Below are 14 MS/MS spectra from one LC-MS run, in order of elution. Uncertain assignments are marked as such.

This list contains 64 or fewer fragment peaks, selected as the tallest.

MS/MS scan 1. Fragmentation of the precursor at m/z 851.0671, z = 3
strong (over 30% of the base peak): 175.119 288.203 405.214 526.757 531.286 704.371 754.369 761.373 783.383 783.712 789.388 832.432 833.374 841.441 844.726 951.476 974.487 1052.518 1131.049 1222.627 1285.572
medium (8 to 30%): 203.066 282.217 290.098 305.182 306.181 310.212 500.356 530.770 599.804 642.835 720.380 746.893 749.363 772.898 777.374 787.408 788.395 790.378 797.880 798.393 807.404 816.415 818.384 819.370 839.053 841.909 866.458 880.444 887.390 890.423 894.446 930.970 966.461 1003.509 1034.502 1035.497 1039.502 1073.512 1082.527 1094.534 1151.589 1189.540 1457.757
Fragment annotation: 175.12 (y1) | 203.07 (b2) | 290.10 (b3) | 530.77 (y9^2+) | 704.37 (y12^2+) | 754.37 (y20^3+) | 772.90 (y13^2+) | 783.38 (y21^3+) | 783.71 (y21^3+ isotope) | 807.40 (y14-H2O^2+) | 816.42 (y14^2+) | 844.73 (prec-H2O^3+) | 880.44 (y15^2+) | 930.97 (y16^2+) | 974.49 (y17^2+) | 1003.51 (y8) | 1073.51 (y19-H2O^2+) | 1082.53 (y19^2+) | 1131.05 (y20^2+)
Call: SDSPSESTQSHPLHGTDRDLIDR at M+1 (99%)
Calculated monoisotopic mass: 2549.1742 Da
Intensity explained: 37%
Neutral mass: 2550.179 Da (M+1 peak)
Order not fixed by the main ion series: S1-D2, S5-E6, P12-H14, T16-D22

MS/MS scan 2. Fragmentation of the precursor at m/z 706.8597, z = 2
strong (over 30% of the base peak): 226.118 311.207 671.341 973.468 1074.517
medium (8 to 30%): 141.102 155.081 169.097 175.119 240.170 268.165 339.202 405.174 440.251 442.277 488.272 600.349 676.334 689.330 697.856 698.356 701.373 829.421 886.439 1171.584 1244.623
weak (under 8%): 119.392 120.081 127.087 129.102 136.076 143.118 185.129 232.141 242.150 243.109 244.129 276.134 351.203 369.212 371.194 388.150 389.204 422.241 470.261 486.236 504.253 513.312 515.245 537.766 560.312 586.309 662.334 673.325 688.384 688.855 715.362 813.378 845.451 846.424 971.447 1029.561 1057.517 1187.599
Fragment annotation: nothing assigned
Call: no reliable match
Neutral mass: 1411.705 Da

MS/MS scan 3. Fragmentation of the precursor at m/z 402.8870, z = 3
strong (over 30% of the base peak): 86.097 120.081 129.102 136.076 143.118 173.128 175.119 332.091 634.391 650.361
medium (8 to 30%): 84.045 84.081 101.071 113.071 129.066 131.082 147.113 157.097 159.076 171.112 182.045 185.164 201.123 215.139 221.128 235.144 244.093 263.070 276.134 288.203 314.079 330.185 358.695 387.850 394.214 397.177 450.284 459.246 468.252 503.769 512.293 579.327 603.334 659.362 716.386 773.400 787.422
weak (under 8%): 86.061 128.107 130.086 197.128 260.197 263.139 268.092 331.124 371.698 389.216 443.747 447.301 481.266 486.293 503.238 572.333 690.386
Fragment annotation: 84.05 (E-H2O immonium) | 84.08 (K-NH3 immonium) | 86.10 (L/I immonium) | 120.08 (F immonium) | 173.13 (a2) | 175.12 (y1) | 201.12 (b2) | 244.09 (internal-AGS(fo)) | 450.28 (y3) | 459.25 (y8-H2O^2+) | 468.25 (y8^2+) | 503.77 (y9^2+) | 579.33 (y4) | 650.36 (y5)
Call: TVAGS(fo)IAEFKR (85%); something else (15%)
Calculated monoisotopic mass: 1205.6404 Da
Intensity explained: 33%
Neutral mass: 1205.639 Da
Order not fixed by the main ion series: T1-V2, G4-I6, F9-K10

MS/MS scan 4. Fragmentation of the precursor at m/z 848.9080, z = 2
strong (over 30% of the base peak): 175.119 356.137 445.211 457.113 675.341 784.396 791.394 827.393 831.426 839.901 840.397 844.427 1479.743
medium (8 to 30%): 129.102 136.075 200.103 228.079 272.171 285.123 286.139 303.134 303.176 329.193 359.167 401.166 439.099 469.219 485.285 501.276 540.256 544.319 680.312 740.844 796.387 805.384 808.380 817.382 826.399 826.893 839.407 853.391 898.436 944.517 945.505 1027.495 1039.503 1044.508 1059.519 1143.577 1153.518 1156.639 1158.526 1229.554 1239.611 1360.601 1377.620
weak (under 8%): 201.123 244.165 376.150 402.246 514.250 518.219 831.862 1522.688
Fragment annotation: 175.12 (y1) | 303.18 (y3) | 402.25 (y4) | 514.25 (y11-NH3^2+) | 544.32 (y6) | 827.39 (y9-NH3) | 839.90 (prec-H2O^2+) | 840.40 (prec-NH3^2+) | 844.43 (y9) | 853.39 (b8) | 1044.51 (y11) | 1143.58 (y12) | 1377.62 (b14-NH3) | 1522.69 (b16)
Call: DTTTIVAEGNEAAVGAR + a sodium ion in place of a proton (+21.982 Da) (site open) (40%); something else (60%)
Neutral mass: 1695.801 Da

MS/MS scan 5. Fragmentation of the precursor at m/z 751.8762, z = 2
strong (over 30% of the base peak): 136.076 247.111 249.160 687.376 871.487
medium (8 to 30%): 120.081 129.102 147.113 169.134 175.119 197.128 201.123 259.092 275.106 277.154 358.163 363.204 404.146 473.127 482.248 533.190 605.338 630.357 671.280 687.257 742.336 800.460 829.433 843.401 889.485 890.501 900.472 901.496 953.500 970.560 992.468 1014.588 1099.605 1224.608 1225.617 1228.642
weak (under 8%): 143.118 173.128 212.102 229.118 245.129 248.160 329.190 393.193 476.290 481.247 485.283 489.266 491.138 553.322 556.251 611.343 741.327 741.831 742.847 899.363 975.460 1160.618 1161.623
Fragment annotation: 120.08 (F immonium) | 173.13 (a2) | 175.12 (y1) | 201.12 (b2) | 553.32 (y4) | 829.43 (y6) | 900.47 (y7)
Call: LSDGDLAFELHQR at M+2 (70%); something else (30%)
Neutral mass: 1501.738 Da (M+2 peak)

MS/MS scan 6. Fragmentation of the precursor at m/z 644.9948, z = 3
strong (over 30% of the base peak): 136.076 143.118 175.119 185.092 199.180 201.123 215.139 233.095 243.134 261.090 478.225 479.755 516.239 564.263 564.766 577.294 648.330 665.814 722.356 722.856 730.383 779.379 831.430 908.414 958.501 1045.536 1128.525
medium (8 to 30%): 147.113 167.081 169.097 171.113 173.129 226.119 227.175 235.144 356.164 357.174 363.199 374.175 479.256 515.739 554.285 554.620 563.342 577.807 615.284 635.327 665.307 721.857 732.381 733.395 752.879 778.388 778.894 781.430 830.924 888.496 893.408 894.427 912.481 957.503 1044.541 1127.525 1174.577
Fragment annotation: 175.12 (y1) | 356.16 (internal-LEM-H2O) | 363.20 (y3) | 374.18 (internal-LEM) | 478.23 (y4) | 577.29 (y5) | 577.81 (b10^2+) | 648.33 (y6) | 779.38 (y7) | 908.41 (y8) | 912.48 (b8)
Call: (cam)-EKPKGDSLLEMAVDTSR (20%); EK(cam)PKGDSLLEMAVDTSR (20%); EKPK(cam)GDSLLEMAVDTSR (20%); EKPKGD(cam)SLLEMAVDTSR (10%); something else (30%)
Neutral mass: 1931.963 Da

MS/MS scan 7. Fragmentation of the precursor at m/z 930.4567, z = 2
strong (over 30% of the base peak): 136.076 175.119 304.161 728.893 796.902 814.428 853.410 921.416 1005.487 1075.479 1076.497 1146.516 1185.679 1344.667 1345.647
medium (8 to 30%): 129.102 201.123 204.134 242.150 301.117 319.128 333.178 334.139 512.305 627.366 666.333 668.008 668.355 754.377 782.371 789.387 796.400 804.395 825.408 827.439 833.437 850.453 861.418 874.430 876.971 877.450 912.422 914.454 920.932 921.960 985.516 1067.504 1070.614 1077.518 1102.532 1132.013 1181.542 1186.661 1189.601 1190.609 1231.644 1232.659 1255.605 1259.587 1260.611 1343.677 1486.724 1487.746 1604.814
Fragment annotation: 175.12 (y1) | 201.12 (b2) | 789.39 (y6) | 1075.48 (y10) | 1146.52 (y11)
Call: LSAQAQIAGGGDAEEVWR at M+2 (65%); LSAQ(deam)AQIAGGGDAEEVWR at M+1 (10%); something else (25%)
Neutral mass: 1858.899 Da (M+2 peak)

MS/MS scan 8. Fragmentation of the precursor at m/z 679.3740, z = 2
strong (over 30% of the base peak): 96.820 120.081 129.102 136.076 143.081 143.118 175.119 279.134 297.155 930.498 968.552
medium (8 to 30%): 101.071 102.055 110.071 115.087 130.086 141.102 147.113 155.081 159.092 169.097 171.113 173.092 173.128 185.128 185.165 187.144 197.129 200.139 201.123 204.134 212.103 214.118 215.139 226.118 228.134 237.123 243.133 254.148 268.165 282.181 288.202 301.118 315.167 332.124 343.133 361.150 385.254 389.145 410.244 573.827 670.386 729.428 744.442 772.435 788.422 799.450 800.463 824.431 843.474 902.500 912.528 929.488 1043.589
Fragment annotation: 115.09 (a2) | 143.08 (b2) | 175.12 (y1) | 214.12 (b3) | 288.20 (y2) | 297.16 (b4-H2O) | 315.17 (b4) | 410.24 (b5-H2O) | 772.44 (y7) | 843.47 (y8) | 930.50 (y9) | 1043.59 (y10)
Call: AAATISANAS(fo)AIIR (80%); something else (20%)
Neutral mass: 1356.733 Da

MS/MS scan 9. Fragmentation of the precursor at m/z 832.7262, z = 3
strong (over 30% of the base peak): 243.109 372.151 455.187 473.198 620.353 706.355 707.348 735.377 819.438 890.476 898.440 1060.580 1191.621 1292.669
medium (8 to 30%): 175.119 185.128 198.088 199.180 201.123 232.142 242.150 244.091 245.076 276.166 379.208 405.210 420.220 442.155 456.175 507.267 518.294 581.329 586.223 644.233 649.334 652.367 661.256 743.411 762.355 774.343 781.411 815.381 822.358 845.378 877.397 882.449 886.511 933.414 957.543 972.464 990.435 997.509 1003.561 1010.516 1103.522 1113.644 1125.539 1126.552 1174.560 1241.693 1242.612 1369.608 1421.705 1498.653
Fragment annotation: 175.12 (y1) | 185.13 (b2) | 232.14 (y2) | 242.15 (b3) | 379.21 (y3) | 507.27 (y4) | 581.33 (b6) | 620.35 (y5) | 652.37 (b7) | 735.38 (y6) | 781.41 (b8) | 882.45 (b9) | 898.44 (y7) | 997.51 (y8) | 1010.52 (b10) | 1125.54 (b11) | 1126.55 (y9) | 1369.61 (b13) | 1498.65 (b14)
Call: AIGPLEAETQDEDEVYDLQFGR at M+1 (99%)
Calculated monoisotopic mass: 2494.1500 Da
Intensity explained: 30%
Neutral mass: 2495.157 Da (M+1 peak)
Order not fixed by the main ion series: A1-I2, P4-E6, E12-D13

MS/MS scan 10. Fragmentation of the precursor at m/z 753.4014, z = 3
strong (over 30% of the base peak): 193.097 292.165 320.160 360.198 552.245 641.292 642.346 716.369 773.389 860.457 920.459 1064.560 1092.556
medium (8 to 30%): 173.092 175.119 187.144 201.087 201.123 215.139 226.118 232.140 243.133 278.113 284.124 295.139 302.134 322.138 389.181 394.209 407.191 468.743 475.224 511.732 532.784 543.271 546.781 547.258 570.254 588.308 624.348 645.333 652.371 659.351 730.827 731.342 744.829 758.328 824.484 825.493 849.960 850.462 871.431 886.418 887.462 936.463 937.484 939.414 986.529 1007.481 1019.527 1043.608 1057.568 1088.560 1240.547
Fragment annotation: 187.14 (a2) | 215.14 (b2) | 543.27 (b5) | 546.78 (y10^2+) | 642.35 (b6) | 1092.56 (y10)
Call: LTQAEVPQSVLPDTVFTASVK(fo) (30%); something else (70%)
Neutral mass: 2257.182 Da

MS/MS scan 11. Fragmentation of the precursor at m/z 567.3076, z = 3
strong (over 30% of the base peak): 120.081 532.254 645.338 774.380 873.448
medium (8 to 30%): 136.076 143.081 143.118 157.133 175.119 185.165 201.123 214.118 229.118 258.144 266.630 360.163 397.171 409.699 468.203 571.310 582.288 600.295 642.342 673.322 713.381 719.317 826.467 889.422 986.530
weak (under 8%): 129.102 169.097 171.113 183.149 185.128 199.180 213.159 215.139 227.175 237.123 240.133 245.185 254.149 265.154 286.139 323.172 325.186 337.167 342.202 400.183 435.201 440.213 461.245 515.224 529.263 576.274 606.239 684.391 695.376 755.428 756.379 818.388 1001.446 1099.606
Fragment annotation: 143.08 (b2) | 175.12 (y1) | 185.17 (internal-LV-CO) | 199.18 (internal-LL-CO) | 201.12 (internal-SL) | 213.16 (internal-LV) | 214.12 (b3) | 227.18 (internal-LL) | 229.12 (internal-VE) | 266.63 (y4^2+) | 323.17 (y5^2+) | 342.20 (internal-LVE) | 400.18 (b5) | 435.20 (y3) | 515.22 (y4-NH3) | 532.25 (y4) | 582.29 (b7-H2O) | 600.30 (b7) | 645.34 (y5) | 695.38 (b8-H2O) | 713.38 (b8) | 774.38 (y6) | 826.47 (b9) | 873.45 (y7) | 986.53 (y8) | 1099.61 (y9)
Call: AAAADSLLLVELPMER at M+1 (99%)
Calculated monoisotopic mass: 1697.9022 Da
Intensity explained: 61%
Neutral mass: 1698.901 Da (M+1 peak)
Order not fixed by the main ion series: A4-D5, S6-L7, M14-E15

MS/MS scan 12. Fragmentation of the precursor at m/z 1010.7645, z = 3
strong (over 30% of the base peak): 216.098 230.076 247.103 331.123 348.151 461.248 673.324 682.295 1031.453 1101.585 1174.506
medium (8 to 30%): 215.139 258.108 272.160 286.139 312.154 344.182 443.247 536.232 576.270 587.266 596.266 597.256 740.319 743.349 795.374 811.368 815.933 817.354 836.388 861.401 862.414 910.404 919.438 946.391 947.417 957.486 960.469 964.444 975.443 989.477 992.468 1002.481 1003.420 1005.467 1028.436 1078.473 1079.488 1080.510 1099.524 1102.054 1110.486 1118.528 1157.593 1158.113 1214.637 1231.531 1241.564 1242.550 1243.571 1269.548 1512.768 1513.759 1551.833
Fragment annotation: 230.08 (y2-NH3) | 247.10 (y2) | 286.14 (internal-GLD) | 312.15 (b3-H2O) | 331.12 (y3-NH3) | 348.15 (y3) | 536.23 (y5) | 587.27 (b5) | 740.32 (y7) | 817.35 (b7) | 946.39 (b8) | 1003.42 (b9) | 1028.44 (b19^2+) | 1174.51 (y11) | 1231.53 (b11)
Call: VTEQEETEGLDIGEHGMEAYAGFSTTNN at M+1 (50%); something else (50%)
Neutral mass: 3029.272 Da (M+1 peak)

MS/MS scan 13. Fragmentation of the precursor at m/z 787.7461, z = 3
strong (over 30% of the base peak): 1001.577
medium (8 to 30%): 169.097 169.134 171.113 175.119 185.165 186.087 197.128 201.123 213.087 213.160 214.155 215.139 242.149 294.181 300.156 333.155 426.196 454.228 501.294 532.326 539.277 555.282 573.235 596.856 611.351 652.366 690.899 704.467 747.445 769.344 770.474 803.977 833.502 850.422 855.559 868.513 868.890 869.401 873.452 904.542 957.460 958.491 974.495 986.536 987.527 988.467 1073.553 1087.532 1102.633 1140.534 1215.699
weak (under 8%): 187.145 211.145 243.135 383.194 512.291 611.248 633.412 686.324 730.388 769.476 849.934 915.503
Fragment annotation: 171.11 (b2) | 175.12 (y1) | 300.16 (b3) | 383.19 (b4-H2O) | 454.23 (b5-H2O) | 501.29 (y9^2+) | 555.28 (b6-H2O) | 573.24 (internal-PDTMQ) | 633.41 (y5) | 686.32 (internal-PDTMQL) | 833.50 (y7) | 904.54 (y8) | 1001.58 (y9) | 1102.63 (y10) | 1215.70 (y11)
Call: GLETATPDTMQLTPAEAFVLVR at M+1 (90%)
Calculated monoisotopic mass: 2359.2093 Da
Intensity explained: 33%
Neutral mass: 2360.216 Da (M+1 peak)
Order not fixed by the main ion series: G1-L2, T4-Q11, E16-A17, F18-V21

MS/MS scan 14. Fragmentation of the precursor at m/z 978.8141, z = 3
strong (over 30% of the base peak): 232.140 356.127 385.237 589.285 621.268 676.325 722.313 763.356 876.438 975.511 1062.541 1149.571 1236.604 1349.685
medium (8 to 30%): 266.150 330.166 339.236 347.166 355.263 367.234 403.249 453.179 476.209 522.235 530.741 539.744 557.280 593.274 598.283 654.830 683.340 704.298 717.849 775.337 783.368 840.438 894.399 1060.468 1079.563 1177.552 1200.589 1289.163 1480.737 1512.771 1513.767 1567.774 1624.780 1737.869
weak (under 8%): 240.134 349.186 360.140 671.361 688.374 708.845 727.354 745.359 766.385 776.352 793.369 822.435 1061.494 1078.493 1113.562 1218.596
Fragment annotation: 232.14 (y2) | 266.15 (internal-PPA) | 330.17 (internal-SLE) | 347.17 (y3) | 476.21 (y4) | 676.33 (y6) | 763.36 (y7) | 876.44 (y8) | 975.51 (y9) | 1062.54 (y10) | 1149.57 (y11) | 1218.60 (y12-H2O) | 1236.60 (y12) | 1289.16 (y26^2+) | 1349.69 (y13) | 1480.74 (y14) | 1567.77 (y15) | 1624.78 (y16) | 1737.87 (y17)
Call: Q(deam)PMPPATATTTVLGSMLSSSVLSSLEDGR (75%); QPMPPATATTTVLGSMLSSSVLSSLEDGR at M+1 (15%)
Neutral mass: 2933.420 Da

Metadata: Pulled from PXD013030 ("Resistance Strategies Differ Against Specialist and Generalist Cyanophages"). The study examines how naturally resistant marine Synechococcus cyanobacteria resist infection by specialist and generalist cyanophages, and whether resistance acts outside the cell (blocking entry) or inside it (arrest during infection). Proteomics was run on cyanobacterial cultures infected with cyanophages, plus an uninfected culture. Experimental condition: organism: Synechococcus; treatment: uninfected. Protease for the digest: trypsin. MS instrument: Q Exactive | fragmentation: HCD.